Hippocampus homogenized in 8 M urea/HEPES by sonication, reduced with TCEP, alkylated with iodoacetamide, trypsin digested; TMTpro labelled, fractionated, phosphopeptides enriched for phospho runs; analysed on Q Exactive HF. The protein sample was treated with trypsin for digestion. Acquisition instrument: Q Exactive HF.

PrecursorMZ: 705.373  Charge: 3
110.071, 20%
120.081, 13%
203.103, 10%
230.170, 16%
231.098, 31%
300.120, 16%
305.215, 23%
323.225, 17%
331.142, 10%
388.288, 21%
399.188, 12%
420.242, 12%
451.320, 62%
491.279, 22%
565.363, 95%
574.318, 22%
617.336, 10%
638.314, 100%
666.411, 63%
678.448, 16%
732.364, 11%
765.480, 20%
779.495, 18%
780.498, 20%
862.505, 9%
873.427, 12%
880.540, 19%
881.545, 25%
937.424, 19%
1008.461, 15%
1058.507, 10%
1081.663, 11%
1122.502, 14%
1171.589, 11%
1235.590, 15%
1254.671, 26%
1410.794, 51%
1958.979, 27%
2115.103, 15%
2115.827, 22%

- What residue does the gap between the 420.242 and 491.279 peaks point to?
  The gap equals 71.037 and corresponds to alanine (A), which has a residue mass of 71.037.

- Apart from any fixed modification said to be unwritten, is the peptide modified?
  Yes, as follows: a TMTpro tag on the N-terminus, oxidation on M3 and a TMTpro tag on K14.

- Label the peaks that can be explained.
  b3 (638.314) | y2 (565.363) | y1 (451.320) | cleaved tag (305.215) | b3-CH4SO (574.318) | b2 (491.279) | y4 (765.480) | b6 (937.424) | y3 (678.448) | internal-PSD (300.120) | b9 (1235.590) | b7 (1008.461) | b8 (1122.502) | b6-CH4SO (873.427) | b1 (420.242) | b9-CH4SO (1171.589) | b8-CH4SO (1058.507)

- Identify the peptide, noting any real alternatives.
  (+304.21)-DAM(+15.99)PSDANLNSINK(+304.21) (firm)